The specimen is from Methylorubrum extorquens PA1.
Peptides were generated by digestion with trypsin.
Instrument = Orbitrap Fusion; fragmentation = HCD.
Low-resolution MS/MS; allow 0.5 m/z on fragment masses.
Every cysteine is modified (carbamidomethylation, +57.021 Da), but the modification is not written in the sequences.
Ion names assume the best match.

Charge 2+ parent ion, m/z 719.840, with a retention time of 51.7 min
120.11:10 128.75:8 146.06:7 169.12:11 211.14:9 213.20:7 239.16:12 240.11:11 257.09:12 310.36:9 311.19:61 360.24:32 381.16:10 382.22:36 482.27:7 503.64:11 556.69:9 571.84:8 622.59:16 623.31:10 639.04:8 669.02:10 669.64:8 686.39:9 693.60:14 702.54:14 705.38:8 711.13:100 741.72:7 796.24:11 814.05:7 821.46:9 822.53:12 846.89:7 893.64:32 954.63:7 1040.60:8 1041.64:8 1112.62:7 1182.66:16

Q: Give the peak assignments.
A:
  360.24 y3+ +GQR
  622.59 y5+ +FD
  693.60 y6+ +A
  822.53 y7+ +E
  893.64 y8+ +A
  1040.60 y9+ +F
  556.69 y10++ +A
  1182.66 y11+ +A
  257.09 b2+ +QQ
  239.16 b2-H2O+
  310.36 b3-H2O+
  311.19 b3-NH3+
  381.16 b4-H2O+
  382.22 b4-NH3+
  711.13 precursor-H2O++
  120.11 imm. F

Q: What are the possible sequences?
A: QQAAFAEAFDGQR
Conf.: 0.99

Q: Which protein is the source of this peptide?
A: Apolipoprotein A1/A4/E (TK0001_0848, A0A2N9AJV8), residues 1968 to 1980 (shared; other genes: 1).

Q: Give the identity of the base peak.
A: Peak m/z 711.13 -> precursor-H2O++: the whole peptide after loss of water.